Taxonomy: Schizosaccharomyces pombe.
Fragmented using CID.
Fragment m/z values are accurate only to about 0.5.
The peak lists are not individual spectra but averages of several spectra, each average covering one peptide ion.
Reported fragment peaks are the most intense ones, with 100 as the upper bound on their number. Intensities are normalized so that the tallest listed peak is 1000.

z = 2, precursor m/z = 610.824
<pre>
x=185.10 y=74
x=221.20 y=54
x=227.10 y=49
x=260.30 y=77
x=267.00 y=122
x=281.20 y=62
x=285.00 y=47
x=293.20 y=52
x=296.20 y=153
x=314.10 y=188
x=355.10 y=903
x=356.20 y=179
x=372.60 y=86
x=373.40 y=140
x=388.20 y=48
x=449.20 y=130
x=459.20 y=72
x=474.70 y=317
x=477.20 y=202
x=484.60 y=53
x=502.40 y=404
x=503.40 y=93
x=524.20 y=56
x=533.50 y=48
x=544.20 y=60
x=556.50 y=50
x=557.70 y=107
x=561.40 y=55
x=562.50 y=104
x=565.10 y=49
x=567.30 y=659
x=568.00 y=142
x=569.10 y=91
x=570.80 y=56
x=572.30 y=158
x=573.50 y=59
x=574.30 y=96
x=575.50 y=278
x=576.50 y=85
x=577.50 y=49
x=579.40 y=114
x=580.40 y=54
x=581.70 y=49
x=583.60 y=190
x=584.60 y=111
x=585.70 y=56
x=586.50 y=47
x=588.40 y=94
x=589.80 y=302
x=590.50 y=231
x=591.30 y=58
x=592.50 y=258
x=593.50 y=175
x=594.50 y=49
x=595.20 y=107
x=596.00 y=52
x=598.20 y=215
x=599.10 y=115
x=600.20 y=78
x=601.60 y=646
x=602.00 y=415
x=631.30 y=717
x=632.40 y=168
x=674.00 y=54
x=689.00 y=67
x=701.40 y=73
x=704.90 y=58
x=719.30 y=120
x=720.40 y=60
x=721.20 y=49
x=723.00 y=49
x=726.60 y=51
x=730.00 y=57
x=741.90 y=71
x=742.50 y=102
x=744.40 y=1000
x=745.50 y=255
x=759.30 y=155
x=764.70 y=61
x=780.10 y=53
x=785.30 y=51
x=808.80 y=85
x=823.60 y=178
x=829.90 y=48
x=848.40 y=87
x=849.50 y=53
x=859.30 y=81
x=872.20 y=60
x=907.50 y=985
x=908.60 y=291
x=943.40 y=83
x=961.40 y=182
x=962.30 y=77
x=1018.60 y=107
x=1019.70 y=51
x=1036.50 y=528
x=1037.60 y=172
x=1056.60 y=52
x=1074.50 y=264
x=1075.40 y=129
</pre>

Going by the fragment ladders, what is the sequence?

Neutral mass 1219.633 Da (precursor m/z 610.824, 2+).

y ions, from the C-terminus, starting at water plus a proton (19.018):
y2 260.30: +241.28 = tentatively K/Q + L/I, order unknown
y4 502.40: +242.10 = tentatively E + L/I, or K/Q + N, order unknown
y5 631.30: +128.90 = E
y6 744.40: +113.10 = L/I
y7 907.50: +163.10 = Y
y8 1036.50: +129.00 = E
Delta (MH+ - last y): 184.14 = tentatively A + L/I, or P + S, order unknown

The b ladder begins at 1.007 (a proton) and is read from the N-terminus:
b2 185.10: +184.09 = tentatively A + L/I, or P + S, order unknown
b3 314.10: +129.00 = E
b4 477.20: +163.10 = Y
b6 719.30: +242.10 = tentatively E + L/I, or K/Q + N, order unknown
b7 848.40: +129.10 = E
b8 961.40: +113.00 = L/I
b9 1074.50: +113.10 = L/I
Whole peptide (MH+, less water) minus the last b ion: 128.13 = K/Q

These singly charged ions give only part of the sequence: [184.09 Da]EYLEELL(K/Q). Read L as L or I.

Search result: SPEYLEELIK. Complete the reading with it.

184.09 Da is SP, whose residues add up to 184.085.
Peptide mass: 1219.634 Da (calculated).

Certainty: 0.99
Matched peaks: 260.30 = y2, 502.40 = y4, 631.30 = y5, 744.40 = y6, 907.50 = y7, 1036.50 = y8, 567.30 = y9++, 185.10 = b2, 314.10 = b3, 477.20 = b4, 719.30 = b6, 848.40 = b7, 961.40 = b8, 1074.50 = b9, 459.20 = b4-H2O, 572.30 = b5-H2O, 943.40 = b8-H2O, 449.20 = a4, 601.60 = precursor-H2O++, 503.40 = y4 isotope, 632.40 = y5 isotope, 720.40 = b6 isotope, 745.50 = y6 isotope, 849.50 = b7 isotope, 908.60 = y7 isotope, 962.30 = b8 isotope, 1037.60 = y8 isotope, 1075.40 = b9 isotope